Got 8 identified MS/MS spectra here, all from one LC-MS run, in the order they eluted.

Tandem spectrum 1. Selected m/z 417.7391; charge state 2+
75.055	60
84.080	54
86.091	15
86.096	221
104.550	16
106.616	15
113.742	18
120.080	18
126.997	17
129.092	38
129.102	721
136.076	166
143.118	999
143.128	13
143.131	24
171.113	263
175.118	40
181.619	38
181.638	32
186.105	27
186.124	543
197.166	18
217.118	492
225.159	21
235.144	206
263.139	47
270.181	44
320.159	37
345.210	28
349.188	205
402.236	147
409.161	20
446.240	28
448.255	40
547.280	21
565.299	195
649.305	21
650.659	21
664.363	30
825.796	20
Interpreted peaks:
m/z 84.080: imm K-NH3
m/z 86.096: imm L/I
m/z 136.076: imm Y
m/z 143.118: a2
m/z 171.113: b2
m/z 186.124: int GK
m/z 217.118: y2
m/z 235.144: int VY-CO
m/z 263.139: int VY
m/z 270.181: b3
m/z 320.159: int VYG
m/z 345.210: y3
m/z 349.188: int YGK
m/z 402.236: y4
m/z 446.240: int YGKP
m/z 448.255: int VYGK
m/z 547.280: y5-H2O
m/z 565.299: y5
m/z 664.363: y6
Rank 1: GIVYGKPT
Assignment confidence: 0.98
Modifications: none
Calculated monoisotopic mass: 833.4647 Da
Backbone bonds with an ion: 5 of 7
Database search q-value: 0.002

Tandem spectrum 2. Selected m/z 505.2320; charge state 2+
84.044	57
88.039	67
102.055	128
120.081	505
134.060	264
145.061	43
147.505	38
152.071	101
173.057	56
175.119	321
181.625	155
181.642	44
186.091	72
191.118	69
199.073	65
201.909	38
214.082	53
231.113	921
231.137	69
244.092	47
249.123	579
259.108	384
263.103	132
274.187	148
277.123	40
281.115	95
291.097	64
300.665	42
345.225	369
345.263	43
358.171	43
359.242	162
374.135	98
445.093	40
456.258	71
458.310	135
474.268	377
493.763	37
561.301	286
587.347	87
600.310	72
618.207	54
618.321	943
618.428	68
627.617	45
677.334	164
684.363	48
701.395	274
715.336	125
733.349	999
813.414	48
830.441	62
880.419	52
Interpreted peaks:
m/z 84.044: imm E-H2O
m/z 88.039: imm D
m/z 102.055: a1
m/z 120.081: imm F
m/z 145.061: int GS
m/z 173.057: int DG
m/z 175.119: y1
m/z 249.123: a2
m/z 259.108: b2-H2O
m/z 263.103: int FD
m/z 274.187: y2
m/z 345.225: y3
m/z 358.171: y7-H2O++
m/z 374.135: b3-H2O
m/z 456.258: y4-H2O
m/z 474.268: y4
m/z 561.301: y5
m/z 600.310: y6-H2O
m/z 618.321: y6
m/z 715.336: y7-H2O
m/z 733.349: y7
m/z 880.419: y8
Rank 1: EFDGSEAVR
Assignment confidence: 0.99
Modifications: none
Calculated monoisotopic mass: 1008.4512 Da
Backbone bonds with an ion: 8 of 8
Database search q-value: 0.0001

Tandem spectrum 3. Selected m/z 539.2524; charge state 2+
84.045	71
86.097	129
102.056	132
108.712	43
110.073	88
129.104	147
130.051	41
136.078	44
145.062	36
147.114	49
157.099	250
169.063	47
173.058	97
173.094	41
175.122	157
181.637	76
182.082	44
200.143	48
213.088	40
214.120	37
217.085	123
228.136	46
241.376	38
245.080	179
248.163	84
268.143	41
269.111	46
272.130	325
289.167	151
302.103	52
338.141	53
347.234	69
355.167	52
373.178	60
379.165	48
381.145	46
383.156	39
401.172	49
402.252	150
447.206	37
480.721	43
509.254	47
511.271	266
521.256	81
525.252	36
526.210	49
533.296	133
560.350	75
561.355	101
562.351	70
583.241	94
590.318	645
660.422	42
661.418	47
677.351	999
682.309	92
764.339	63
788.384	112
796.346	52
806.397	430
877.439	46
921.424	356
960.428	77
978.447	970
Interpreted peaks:
m/z 84.045: imm E-H2O
m/z 86.097: imm L/I
m/z 102.056: imm E
m/z 129.104: a2
m/z 145.062: int SG
m/z 157.099: b2
m/z 173.058: int GD
m/z 175.122: y1
m/z 200.143: int IN-CO
m/z 217.085: int ES
m/z 228.136: int IN
m/z 245.080: int DE
m/z 272.130: b3
m/z 289.167: y2
m/z 302.103: int GDE
m/z 373.178: a4
m/z 401.172: b4
m/z 402.252: y3
m/z 480.721: y9-H2O++
m/z 533.296: y4
m/z 590.318: y5
m/z 677.351: y6
m/z 788.384: y7-H2O
m/z 806.397: y7
m/z 921.424: y8
m/z 960.428: y9-H2O
m/z 978.447: y9
Rank 1: VGDESGMINR
Assignment confidence: 0.99
Modifications: none
Calculated monoisotopic mass: 1076.4921 Da
Backbone bonds with an ion: 9 of 9
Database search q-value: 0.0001

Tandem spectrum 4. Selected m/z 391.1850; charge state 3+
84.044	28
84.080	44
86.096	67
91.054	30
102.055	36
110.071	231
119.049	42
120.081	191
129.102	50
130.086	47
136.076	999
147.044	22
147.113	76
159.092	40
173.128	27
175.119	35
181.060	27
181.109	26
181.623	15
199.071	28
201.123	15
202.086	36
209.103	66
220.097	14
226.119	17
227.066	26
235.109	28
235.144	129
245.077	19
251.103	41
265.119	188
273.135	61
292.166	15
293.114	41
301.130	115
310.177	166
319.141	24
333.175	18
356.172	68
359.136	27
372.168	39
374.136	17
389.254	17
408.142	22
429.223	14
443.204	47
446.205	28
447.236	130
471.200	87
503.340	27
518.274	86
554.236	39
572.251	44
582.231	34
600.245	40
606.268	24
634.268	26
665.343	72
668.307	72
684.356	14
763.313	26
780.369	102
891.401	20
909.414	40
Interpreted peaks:
m/z 84.044: imm E-H2O
m/z 84.080: imm K-NH3
m/z 102.055: imm E
m/z 110.071: imm H
m/z 120.081: imm F
m/z 129.102: y1-H2O
m/z 130.086: y1-NH3
m/z 136.076: imm Y
m/z 147.113: y1
m/z 181.109: int AH-CO
m/z 209.103: int AH
m/z 227.066: int ED-H2O
m/z 235.144: a2
m/z 245.077: int ED
m/z 265.119: int YE-CO
m/z 273.135: int HY-CO
m/z 292.166: y2-H2O
m/z 293.114: int YE
m/z 301.130: int HY
m/z 310.177: y2
m/z 333.175: y5++
m/z 356.172: int FAH
m/z 372.168: int AHY
m/z 408.142: int YED
m/z 429.223: y3-H2O
m/z 446.205: y7-H2O++
m/z 447.236: y3
m/z 471.200: int DFAH
m/z 518.274: y4
m/z 665.343: y5
m/z 780.369: y6
m/z 891.401: y7-H2O
m/z 909.414: y7
Rank 1: VYEDFAHYK
Assignment confidence: 0.99
Modifications: none
Calculated monoisotopic mass: 1170.5346 Da
Backbone bonds with an ion: 7 of 8
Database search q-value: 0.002

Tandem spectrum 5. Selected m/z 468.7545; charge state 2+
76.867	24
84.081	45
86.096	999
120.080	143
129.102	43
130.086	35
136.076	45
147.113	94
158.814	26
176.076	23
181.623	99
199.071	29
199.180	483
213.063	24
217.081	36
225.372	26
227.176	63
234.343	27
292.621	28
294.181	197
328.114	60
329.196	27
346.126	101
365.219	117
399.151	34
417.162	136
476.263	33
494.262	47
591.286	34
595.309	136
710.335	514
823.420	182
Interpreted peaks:
m/z 84.081: imm K-NH3
m/z 86.096: imm L/I
m/z 120.080: imm F
m/z 129.102: y1-H2O
m/z 130.086: y1-NH3
m/z 147.113: y1
m/z 199.071: int DT-H2O
m/z 199.180: a2
m/z 217.081: int DT
m/z 227.176: b2
m/z 294.181: y2
m/z 328.114: int DTE-H2O
m/z 346.126: int DTE
m/z 365.219: y3
m/z 417.162: int DTEA
m/z 494.262: y4
m/z 595.309: y5
m/z 710.335: y6
m/z 823.420: y7
Rank 1: LLDTEAFK
Assignment confidence: 0.99
Modifications: none
Calculated monoisotopic mass: 935.4964 Da
Backbone bonds with an ion: 7 of 7
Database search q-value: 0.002

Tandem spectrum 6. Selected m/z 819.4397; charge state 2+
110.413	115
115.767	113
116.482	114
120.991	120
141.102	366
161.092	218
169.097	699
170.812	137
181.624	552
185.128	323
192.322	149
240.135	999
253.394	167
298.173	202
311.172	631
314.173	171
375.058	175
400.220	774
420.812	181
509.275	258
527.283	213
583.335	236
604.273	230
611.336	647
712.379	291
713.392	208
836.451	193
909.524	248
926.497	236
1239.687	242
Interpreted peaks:
m/z 161.092: y2
m/z 185.128: b2
m/z 240.135: int APA
m/z 311.172: int APAA
m/z 314.173: b3
m/z 400.220: y5
m/z 527.283: int PVGTTA
m/z 611.336: b6
m/z 712.379: b7
m/z 926.497: y11
Rank 1: LAEPTVTPVGTTAPAAAA
Assignment confidence: 0.90
Modifications: none
Calculated monoisotopic mass: 1636.8672 Da
Backbone bonds with an ion: 6 of 17
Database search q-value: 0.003

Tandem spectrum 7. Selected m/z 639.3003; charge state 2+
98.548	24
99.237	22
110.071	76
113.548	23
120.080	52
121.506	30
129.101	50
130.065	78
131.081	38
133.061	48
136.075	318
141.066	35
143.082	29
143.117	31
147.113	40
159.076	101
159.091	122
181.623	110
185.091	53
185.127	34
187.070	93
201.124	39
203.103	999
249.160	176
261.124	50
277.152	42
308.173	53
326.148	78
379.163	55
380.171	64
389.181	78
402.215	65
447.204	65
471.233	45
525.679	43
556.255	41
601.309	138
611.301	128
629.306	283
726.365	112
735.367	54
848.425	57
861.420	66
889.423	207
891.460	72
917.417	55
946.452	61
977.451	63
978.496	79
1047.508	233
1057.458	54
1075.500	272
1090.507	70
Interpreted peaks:
m/z 110.071: imm H
m/z 131.081: a2
m/z 136.075: imm Y
m/z 141.066: b2-H2O
m/z 159.076: b2
m/z 159.091: imm W
m/z 185.091: y2-H2O
m/z 203.103: y2
m/z 261.124: int PY
m/z 308.173: int GIH
m/z 379.163: b4
m/z 389.181: y3
m/z 447.204: int PYW
m/z 471.233: int YGIH
m/z 601.309: a6
m/z 611.301: b6-H2O
m/z 629.306: b6
m/z 726.365: b7
m/z 889.423: b8
m/z 1047.508: a9
m/z 1075.500: b9
Rank 1: TGYGIHPYWPS
Assignment confidence: 0.99
Modifications: none
Calculated monoisotopic mass: 1276.5877 Da
Backbone bonds with an ion: 6 of 10
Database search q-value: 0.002

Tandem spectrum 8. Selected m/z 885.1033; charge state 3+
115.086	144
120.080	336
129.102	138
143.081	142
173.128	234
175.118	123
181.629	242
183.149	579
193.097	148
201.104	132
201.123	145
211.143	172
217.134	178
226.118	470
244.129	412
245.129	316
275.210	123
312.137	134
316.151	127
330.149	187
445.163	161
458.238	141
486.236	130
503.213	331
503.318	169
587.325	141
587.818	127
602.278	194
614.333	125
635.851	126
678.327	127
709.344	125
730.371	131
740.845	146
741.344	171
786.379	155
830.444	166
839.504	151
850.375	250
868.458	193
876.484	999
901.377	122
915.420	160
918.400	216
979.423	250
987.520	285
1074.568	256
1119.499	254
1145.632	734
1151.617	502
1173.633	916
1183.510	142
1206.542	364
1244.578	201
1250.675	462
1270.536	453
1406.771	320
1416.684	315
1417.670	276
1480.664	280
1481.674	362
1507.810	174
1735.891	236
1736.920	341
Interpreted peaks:
m/z 115.086: a2
m/z 120.080: imm F
m/z 129.102: y1-H2O
m/z 143.081: b2
m/z 226.118: b3-H2O
m/z 244.129: b3
m/z 275.210: y2
m/z 312.137: int PMT-H2O
m/z 316.151: int TVD
m/z 330.149: int PMT
m/z 486.236: int PMTGV
m/z 503.213: int PFEE
m/z 503.318: y4
m/z 602.278: int PFEEV
m/z 868.458: y15++
m/z 876.484: y7
m/z 901.377: b9-NH3
m/z 918.400: b9
m/z 987.520: y8-NH3
m/z 1151.617: y9
m/z 1250.675: y10
m/z 1406.771: y12
m/z 1507.810: y13
m/z 1735.891: y15
Rank 1: AATVDTNNMPMTGVVFQPFEEVKK
Assignment confidence: 0.90
Modifications: none
Calculated monoisotopic mass: 2652.2928 Da
Backbone bonds with an ion: 10 of 23
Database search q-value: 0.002

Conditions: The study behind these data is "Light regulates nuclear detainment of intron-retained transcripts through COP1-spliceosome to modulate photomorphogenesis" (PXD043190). In terms of species, the sample is from Arabidopsis thaliana. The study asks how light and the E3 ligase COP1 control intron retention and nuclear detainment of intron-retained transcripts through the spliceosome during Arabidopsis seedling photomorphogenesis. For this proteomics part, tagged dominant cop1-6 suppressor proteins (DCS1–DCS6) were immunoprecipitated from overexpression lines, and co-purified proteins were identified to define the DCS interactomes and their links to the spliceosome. The sample: genotype: DCS1 overexpression (YFP tag); treatment: immunoprecipitation bait DCS1 (YFP tag). The peptides come from proteins digested with trypsin. Instrument and fragmentation method: Orbitrap Fusion, HCD.